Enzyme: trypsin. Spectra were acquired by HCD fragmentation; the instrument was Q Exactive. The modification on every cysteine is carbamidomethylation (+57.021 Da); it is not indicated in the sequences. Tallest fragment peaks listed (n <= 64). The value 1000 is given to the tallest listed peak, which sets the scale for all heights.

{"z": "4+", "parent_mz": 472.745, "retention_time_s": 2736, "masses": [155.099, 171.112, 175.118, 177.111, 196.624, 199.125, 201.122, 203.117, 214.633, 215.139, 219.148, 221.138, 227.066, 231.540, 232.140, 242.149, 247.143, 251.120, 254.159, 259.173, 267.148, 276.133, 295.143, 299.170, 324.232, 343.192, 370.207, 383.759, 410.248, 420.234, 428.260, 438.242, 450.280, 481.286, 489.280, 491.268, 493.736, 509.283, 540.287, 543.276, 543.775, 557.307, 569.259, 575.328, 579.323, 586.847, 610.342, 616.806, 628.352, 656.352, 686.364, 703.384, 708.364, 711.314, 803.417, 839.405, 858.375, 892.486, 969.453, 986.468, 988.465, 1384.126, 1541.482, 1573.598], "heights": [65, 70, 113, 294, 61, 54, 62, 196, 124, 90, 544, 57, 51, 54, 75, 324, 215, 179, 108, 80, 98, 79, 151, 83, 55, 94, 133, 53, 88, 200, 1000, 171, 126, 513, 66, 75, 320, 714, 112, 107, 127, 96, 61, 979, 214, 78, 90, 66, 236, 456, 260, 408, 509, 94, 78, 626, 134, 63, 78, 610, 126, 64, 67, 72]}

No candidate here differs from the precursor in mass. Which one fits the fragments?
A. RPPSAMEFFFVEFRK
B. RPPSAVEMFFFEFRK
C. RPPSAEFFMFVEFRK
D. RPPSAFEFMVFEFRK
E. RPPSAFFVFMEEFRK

E, i.e. RPPSAFFVFMEEFRK. Counting the matched b and y ions gives 5 for A, 5 for B, 5 for C, 7 for D and 13 for E.

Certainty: very strong, 99%
Ions assigned:
y3 +FRK	450.28
y4 +E	579.32
y5 +E	708.36
y6 +M	839.41
y7 +F	986.47
y7²⁺	493.74
y8²⁺ +V	543.28
y9²⁺ +F	616.81
b2 +RP	254.16
b4 +PS	438.24
b5 +A	509.28
b6 +F	656.35
b7 +F	803.42
y7-NH3	969.45
b4-H2O	420.23
b5-H2O	491.27
a4	410.25
a5	481.29
a6	628.35
y8²⁺ M+1	543.78